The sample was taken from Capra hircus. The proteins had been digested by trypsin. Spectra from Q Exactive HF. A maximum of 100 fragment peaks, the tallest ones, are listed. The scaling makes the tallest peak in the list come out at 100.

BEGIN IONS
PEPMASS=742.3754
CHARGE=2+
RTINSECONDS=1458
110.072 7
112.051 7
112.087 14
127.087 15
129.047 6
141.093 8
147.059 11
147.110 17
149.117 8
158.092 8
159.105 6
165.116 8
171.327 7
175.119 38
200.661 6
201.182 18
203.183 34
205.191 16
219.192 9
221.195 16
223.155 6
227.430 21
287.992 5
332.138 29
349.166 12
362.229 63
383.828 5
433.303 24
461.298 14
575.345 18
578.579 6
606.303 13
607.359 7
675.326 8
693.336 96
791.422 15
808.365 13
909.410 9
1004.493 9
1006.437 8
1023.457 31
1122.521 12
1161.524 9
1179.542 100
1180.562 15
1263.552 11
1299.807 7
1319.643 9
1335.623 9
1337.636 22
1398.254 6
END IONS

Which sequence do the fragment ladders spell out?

From precursor m/z 742.3754 and charge 2+, the neutral mass comes to 1482.736 Da.

Starting from water plus a proton (19.018), the y series reads from the C-terminus:
y1 175.119: +156.101 = R
y 349.166: +174.047 = a gap consistent with S + S
y 606.303: +257.137 = a gap, perhaps R + T
y 693.336: +87.033 = S
y 808.365: +115.029 = D
y 909.410: +101.045 = T
y 1023.457: +114.047 = N
y 1122.521: +99.064 = V
What remains between the final y ion and the whole peptide (MH+)? 361.22 = G with the terminal +304.21

Reading from the N-terminal end, the b series starts at a proton (1.007):
b 461.298: +460.291 = a gap, perhaps R, or G + V, after taking off the terminal +304.21
b 575.345: +114.047 = N
b 791.422: +216.077 = a gap, perhaps D + T, or E + S

Result: [iTRAQ8plex]-GVNTDS[257.137 Da][174.047 Da]R, incomplete where a mass is shown.

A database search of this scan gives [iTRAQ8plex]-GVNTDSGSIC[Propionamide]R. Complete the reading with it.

257.137 = GSI (calculated 257.138)
174.047 = C[Propionamide] (calculated 174.046)
The peptide's calculated mass is 1482.740 Da.

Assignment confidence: 0.90
Matched peaks: [(175.119, "y1 +R"), (349.166, "y2 +C[Propionamide]"), (606.303, "y5 +GSI"), (693.336, "y6 +S"), (808.365, "y7 +D"), (909.410, "y8 +T"), (1023.457, "y9 +N"), (1122.521, "y10 +V"), (461.298, "b2 +[iTRAQ8plex]-GV"), (575.345, "b3 +N"), (791.422, "b5 +TD"), (158.092, "y1-NH3"), (332.138, "y2-NH3"), (675.326, "y6-H2O"), (1004.493, "b8-H2O"), (433.303, "a2"), (112.087, "Imm-R-NH3")]